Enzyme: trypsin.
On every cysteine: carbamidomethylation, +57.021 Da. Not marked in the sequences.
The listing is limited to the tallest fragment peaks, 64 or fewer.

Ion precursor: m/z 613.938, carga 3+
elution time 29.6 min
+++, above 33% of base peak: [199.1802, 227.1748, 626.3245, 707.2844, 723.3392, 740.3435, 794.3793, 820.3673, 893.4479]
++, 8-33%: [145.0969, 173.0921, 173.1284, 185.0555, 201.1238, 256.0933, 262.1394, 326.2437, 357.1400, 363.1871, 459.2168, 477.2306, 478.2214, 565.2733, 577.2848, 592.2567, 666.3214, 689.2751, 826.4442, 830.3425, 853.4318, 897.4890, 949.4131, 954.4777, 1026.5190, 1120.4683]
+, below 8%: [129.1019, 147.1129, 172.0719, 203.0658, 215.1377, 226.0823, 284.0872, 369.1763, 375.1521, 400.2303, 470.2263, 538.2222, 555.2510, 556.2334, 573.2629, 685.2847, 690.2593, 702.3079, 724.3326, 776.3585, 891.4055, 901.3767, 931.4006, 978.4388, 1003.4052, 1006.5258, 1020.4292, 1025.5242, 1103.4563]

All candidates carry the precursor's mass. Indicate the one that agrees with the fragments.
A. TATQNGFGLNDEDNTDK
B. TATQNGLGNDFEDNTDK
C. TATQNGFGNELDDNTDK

C fits best.

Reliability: confident, 99%
Peak identities: 707.2844 y6 | 820.3673 y7 | 592.2567 y5 | 145.0969 a2 | 173.0921 b2 | 477.2306 y4 | 363.1871 y3 | 949.4131 y8 | 1120.4683 y10 | 262.1394 y2 | 459.2168 y4-H2O | 689.2751 y6-H2O | 1020.4292 b10 | 573.2629 b6 | 1103.4563 y10-NH3 | 555.2510 b6-H2O | 556.2334 b6-NH3 | 129.1019 y1-H2O | 931.4006 y8-H2O | 147.1129 y1 | 690.2593 y6-NH3 | 1003.4052 b10-NH3
Likely also present: DSATLYVDESK (2+), giving 203.0658 b2 | 375.1521 b4 | 577.2848 y5 | 740.3435 y6 | 853.4318 y7 | 954.4777 y8